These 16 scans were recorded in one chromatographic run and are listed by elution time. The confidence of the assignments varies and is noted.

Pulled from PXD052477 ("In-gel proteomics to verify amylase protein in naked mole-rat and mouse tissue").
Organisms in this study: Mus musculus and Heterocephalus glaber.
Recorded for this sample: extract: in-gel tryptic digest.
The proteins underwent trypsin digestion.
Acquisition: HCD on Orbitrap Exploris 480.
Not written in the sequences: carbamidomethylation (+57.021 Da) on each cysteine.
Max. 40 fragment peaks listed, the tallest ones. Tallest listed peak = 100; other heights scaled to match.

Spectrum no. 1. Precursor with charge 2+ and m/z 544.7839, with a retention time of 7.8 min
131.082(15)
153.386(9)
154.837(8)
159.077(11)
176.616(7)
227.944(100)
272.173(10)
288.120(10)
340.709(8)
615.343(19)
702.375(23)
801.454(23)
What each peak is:
615.34 → y5
702.38 → y6
801.45 → y7
159.08 → b2
288.12 → b3
131.08 → a2
ID: SAEVSPQDKK (90%)
Mods: none; Formula: C45H77N13O18; Calculated mass: 1087.5510 Da; Cleavages seen: 4 of 9

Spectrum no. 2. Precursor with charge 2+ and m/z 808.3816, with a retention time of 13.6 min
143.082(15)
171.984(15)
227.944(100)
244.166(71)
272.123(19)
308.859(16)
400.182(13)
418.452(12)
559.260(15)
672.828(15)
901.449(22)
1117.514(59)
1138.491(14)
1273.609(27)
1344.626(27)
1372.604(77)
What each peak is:
244.17 → y2
901.45 → y8
1117.51 → y10
559.26 → y10^2
1273.61 → y12
1344.63 → y13
672.83 → y13^2
143.08 → b2
272.12 → b3
400.18 → b5
1372.60 → b14
ID: AAEAGVSEGREEGEPK (90%)
Mods: none; Formula: C65H106N20O28; Calculated mass: 1614.7485 Da; Cleavages seen: 7 of 15

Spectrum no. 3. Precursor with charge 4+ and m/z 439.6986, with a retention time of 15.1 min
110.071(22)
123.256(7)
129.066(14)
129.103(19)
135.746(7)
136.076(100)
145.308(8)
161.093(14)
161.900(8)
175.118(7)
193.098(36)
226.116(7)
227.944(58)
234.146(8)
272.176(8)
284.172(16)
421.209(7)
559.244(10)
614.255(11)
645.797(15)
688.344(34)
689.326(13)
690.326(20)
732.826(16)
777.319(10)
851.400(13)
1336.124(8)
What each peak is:
284.17 → y2
688.34 → y6
851.40 → y7
645.80 → y11^2
732.83 → y13^2
129.07 → b2
777.32 → b8
129.10 → y1-18
110.07 → immonium H
136.08 → immonium Y
ID: AGYSSSSHQYPSGYHK (99%)
Mods: none; Formula: C77H106N22O26; Calculated mass: 1754.7649 Da; Cleavages seen: 7 of 15

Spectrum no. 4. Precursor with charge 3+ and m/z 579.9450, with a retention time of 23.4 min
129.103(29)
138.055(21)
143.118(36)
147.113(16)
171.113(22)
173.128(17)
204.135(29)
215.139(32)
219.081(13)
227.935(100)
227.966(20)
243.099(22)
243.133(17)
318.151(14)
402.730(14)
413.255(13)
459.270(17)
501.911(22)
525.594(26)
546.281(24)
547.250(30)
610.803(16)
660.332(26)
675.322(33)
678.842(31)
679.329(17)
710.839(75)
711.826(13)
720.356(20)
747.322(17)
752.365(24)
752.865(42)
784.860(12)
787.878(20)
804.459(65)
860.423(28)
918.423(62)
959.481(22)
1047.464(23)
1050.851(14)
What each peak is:
147.11 → y1
204.14 → y2
546.28 → y10^2
610.80 → y11^2
675.32 → y12^2
710.84 → y13^2
171.11 → b2
318.15 → b3
129.10 → y1-18
678.84 → y13-64^2
143.12 → a2
ID: VAM(ox)AEEGGERVLM(ox)EGK (90%)
Mods: oxidation on M3 and oxidation on M13; Formula: C70H120N20O27S2; Calculated mass: 1736.8073 Da; Cleavages seen: 7 of 15
Another precursor seems to contribute: IEEELGDEAR (2+), giving b2 243.13, y5 547.25, y6 660.33, y8 918.42, y9 1047.46

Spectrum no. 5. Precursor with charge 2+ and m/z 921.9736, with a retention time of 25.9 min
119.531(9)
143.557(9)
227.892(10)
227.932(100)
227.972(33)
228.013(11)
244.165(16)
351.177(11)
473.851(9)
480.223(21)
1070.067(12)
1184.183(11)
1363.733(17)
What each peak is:
244.17 → y2
1363.73 → y15
351.18 → b3
480.22 → b4
ID: VNHEPEPAGGATPGATIPK (60%) or other (40%)

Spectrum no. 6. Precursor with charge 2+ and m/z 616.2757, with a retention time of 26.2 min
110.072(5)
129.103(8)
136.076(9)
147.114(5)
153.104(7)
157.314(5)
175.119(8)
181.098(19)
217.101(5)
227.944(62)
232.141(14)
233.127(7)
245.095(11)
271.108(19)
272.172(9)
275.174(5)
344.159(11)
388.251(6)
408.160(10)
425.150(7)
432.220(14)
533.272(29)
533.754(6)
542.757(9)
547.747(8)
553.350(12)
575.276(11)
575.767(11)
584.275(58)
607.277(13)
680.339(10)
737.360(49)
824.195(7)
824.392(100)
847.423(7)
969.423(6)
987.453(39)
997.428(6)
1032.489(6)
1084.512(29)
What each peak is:
175.12 → y1
232.14 → y2
432.22 → y4
533.27 → y5
680.34 → y6
737.36 → y7
824.39 → y8
987.45 → y9
1084.51 → y10
542.76 → y10^2
245.10 → b2
408.16 → b3
344.16 → y3-17
533.75 → y10-18^2
181.10 → b2-64
217.10 → a2
584.28 → precursor-64^2
607.28 → precursor-18^2
136.08 → immonium Y
ID: M(ox)PYSGFTAEGR (99%)
Mods: oxidation on M1; Formula: C53H78N14O18S; Calculated mass: 1230.5339 Da; Cleavages seen: 9 of 10

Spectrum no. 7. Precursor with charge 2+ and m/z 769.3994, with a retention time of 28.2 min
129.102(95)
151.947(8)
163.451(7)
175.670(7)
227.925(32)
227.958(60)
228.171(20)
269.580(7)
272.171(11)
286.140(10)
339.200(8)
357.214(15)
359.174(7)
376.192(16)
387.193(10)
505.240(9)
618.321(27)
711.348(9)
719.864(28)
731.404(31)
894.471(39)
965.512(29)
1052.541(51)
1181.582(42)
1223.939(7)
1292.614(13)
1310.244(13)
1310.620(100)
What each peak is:
376.19 → y3
505.24 → y4
618.32 → y5
731.40 → y6
894.47 → y7
965.51 → y8
1052.54 → y9
1181.58 → y10
1310.62 → y11
719.86 → y12^2
228.17 → b2
357.21 → b3
1292.61 → y11-18
711.35 → y12-17^2
339.20 → b3-18
ID: VKEESAYILESNR (99%)
Mods: none; Formula: C66H108N18O24; Calculated mass: 1536.7784 Da; Cleavages seen: 10 of 12

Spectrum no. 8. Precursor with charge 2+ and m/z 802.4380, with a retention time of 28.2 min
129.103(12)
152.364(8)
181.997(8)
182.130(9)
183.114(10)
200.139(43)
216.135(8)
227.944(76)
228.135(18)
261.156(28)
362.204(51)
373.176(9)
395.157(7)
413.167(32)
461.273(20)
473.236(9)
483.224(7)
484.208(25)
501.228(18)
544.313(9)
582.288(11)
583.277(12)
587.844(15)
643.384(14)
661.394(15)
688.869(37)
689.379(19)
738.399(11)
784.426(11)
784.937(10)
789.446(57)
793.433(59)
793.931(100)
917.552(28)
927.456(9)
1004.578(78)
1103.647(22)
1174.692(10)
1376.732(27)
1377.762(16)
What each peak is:
261.16 → y3
362.20 → y4
461.27 → y5
661.39 → y7
789.45 → y9
917.55 → y10
1004.58 → y11
1103.65 → y12
1174.69 → y13
587.84 → y13^2
1376.73 → y15
688.87 → y15^2
738.40 → y16^2
228.14 → b2
501.23 → b5
129.10 → y1-18
643.38 → y7-18
413.17 → b4-17
483.22 → b5-18
484.21 → b5-17
582.29 → b6-18
583.28 → b6-17
200.14 → a2
473.24 → a5
793.43 → precursor-18^2
793.93 → precursor-17^2
216.14 → SK internal
373.18 → VSDA internal
ID: QVSDAVSKGATVVTGGK (99%)
Mods: none; Formula: C67H118N20O25; Calculated mass: 1602.8577 Da; Cleavages seen: 11 of 16

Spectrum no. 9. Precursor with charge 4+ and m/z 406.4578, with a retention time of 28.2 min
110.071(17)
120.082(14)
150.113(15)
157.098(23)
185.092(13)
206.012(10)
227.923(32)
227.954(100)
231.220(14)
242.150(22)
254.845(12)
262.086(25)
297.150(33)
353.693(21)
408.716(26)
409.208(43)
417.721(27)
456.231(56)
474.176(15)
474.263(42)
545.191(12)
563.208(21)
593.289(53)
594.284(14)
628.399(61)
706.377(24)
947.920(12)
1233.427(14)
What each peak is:
456.23 → y4
593.29 → y5
297.15 → y5^2
706.38 → y6
353.69 → y6^2
417.72 → y7^2
474.26 → y8^2
262.09 → b2
563.21 → b5
408.72 → y7-18^2
409.21 → y7-17^2
242.15 → LQ internal
110.07 → immonium H
ID: NM(ox)TEALLQLHGHSR (99%)
Mods: oxidation on M2; Formula: C67H111N23O22S; Calculated mass: 1621.7995 Da; Cleavages seen: 7 of 13

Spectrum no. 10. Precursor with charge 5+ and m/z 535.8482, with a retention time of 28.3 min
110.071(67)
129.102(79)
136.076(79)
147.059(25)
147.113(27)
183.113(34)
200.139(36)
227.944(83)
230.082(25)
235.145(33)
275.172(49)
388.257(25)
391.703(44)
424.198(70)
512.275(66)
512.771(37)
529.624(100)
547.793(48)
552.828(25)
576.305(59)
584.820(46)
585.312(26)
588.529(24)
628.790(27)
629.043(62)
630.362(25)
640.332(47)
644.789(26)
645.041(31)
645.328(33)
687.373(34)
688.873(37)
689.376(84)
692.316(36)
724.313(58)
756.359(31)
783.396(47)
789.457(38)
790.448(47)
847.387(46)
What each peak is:
847.39 → y7
424.20 → y7^2
724.31 → y12^2
692.32 → y12-64^2
235.15 → a2
110.07 → immonium H
136.08 → immonium Y
ID: VYM(ox)GHGGKPWVSDFNHPHYM(ox)AGR (60%) or other (40%)

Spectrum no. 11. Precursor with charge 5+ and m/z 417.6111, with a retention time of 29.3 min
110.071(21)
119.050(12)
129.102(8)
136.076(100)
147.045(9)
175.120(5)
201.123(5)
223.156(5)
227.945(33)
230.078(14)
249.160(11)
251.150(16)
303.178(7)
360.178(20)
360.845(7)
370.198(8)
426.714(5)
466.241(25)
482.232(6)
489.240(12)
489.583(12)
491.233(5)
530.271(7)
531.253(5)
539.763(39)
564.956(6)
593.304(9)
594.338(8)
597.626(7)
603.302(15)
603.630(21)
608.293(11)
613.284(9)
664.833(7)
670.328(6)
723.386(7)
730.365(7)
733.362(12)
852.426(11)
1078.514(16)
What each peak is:
175.12 → y1
303.18 → y2
466.24 → y3
594.34 → y4
723.39 → y5
852.43 → y6
426.71 → y6^2
491.23 → y7^2
1078.51 → y8
539.76 → y8^2
360.18 → y8^3
608.29 → y9^2
664.83 → y10^2
733.36 → y11^2
489.24 → y11^3
564.96 → y13^3
603.30 → y14^3
482.23 → y7-18^2
531.25 → y8-17^2
249.16 → a2
223.16 → IH-28 internal
230.08 → DN internal
251.15 → IH internal
613.28 → PEEEK internal
110.07 → immonium H
136.08 → immonium Y
ID: YLDNIHLHPEEEKYQR (99%)
Mods: none; Formula: C93H138N26O29; Calculated mass: 2083.0123 Da; Cleavages seen: 13 of 15

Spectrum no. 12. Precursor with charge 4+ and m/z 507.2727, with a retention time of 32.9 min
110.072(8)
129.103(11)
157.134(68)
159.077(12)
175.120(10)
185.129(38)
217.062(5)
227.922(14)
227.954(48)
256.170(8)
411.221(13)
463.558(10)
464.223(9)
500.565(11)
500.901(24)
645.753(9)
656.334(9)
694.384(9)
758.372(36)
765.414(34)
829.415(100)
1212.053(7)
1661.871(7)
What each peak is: -
ID: no reliable match

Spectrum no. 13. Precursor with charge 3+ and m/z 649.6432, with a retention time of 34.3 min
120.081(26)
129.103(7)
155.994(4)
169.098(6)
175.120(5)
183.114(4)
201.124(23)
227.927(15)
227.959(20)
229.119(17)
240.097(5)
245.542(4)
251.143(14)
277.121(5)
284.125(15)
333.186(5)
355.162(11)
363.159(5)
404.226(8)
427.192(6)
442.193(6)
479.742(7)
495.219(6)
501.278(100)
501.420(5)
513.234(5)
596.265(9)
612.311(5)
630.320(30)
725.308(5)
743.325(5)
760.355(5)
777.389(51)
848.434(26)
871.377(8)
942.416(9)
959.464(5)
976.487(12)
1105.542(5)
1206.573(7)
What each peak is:
175.12 → y1
333.19 → y3
404.23 → y4
501.28 → y5
251.14 → y5^2
630.32 → y6
777.39 → y7
848.43 → y8
976.49 → y9
1105.54 → y10
1206.57 → y11
229.12 → b2
612.31 → y6-18
760.36 → y7-17
959.46 → y9-17
479.74 → y9-18^2
201.12 → a2
169.10 → PA internal
277.12 → FE internal
284.13 → PAD internal
355.16 → PADA internal
442.19 → PADAS internal
513.23 → PADASA internal
120.08 → immonium F
ID: VEPADASATEQAFEPATGR (99%)
Mods: none; Formula: C82H127N23O32; Calculated mass: 1945.9017 Da; Cleavages seen: 11 of 18

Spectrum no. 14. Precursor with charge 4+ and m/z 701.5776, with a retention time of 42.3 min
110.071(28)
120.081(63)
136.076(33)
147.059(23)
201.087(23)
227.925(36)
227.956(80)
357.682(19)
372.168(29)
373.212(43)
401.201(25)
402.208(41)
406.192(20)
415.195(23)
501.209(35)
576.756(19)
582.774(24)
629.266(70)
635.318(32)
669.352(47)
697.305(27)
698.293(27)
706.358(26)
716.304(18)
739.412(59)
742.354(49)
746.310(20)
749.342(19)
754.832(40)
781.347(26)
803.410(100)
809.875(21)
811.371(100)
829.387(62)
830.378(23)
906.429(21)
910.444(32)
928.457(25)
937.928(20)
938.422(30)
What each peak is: -
ID: unidentified

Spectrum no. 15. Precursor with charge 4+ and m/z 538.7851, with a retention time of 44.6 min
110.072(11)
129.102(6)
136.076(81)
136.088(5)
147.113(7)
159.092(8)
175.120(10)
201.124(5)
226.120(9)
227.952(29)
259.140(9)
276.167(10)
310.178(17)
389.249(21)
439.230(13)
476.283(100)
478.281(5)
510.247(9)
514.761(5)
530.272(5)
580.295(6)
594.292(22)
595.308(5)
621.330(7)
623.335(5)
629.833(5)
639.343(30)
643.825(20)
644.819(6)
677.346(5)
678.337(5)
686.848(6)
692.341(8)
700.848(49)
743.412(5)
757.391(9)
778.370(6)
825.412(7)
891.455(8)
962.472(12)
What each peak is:
175.12 → y1
276.17 → y2
389.25 → y3
476.28 → y4
639.34 → y5
510.25 → b4
623.34 → b5
825.41 → b7
962.47 → b8
530.27 → b9^2
594.29 → b10^2
643.83 → b11^2
700.85 → b12^2
757.39 → b13^2
259.14 → y2-17
621.33 → y5-18
692.34 → b12-17^2
201.12 → SL internal
226.12 → PQ internal
439.23 → PQVN internal
110.07 → immonium H
136.08 → immonium Y
159.09 → immonium W
ID: WSVHIAMHPQVNIYSLTR (99%)
Mods: none; Formula: C98H150N28O25S; Calculated mass: 2151.1048 Da; Cleavages seen: 13 of 17

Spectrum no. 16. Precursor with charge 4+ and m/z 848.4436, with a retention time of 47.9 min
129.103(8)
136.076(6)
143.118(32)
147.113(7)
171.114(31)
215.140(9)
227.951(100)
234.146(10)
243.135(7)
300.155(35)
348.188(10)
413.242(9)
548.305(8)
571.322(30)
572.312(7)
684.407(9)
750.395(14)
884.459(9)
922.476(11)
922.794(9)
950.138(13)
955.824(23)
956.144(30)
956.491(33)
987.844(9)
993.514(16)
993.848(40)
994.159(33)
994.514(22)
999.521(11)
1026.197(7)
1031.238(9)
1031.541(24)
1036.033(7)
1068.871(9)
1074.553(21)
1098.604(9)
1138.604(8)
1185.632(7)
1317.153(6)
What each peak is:
147.11 → y1
234.15 → y2
348.19 → y3
548.31 → y5
750.40 → y7
955.82 → y26^3
993.51 → y27^3
171.11 → b2
300.16 → b3
413.24 → b4
129.10 → y1-18
143.12 → a2
993.85 → y27^3 13C
ID: GLEILTDMSRPVELSDRETLLNSATTSLNSK (90%)
Mods: none; Formula: C142H244N40O53S; Calculated mass: 3389.7348 Da; Cleavages seen: 9 of 30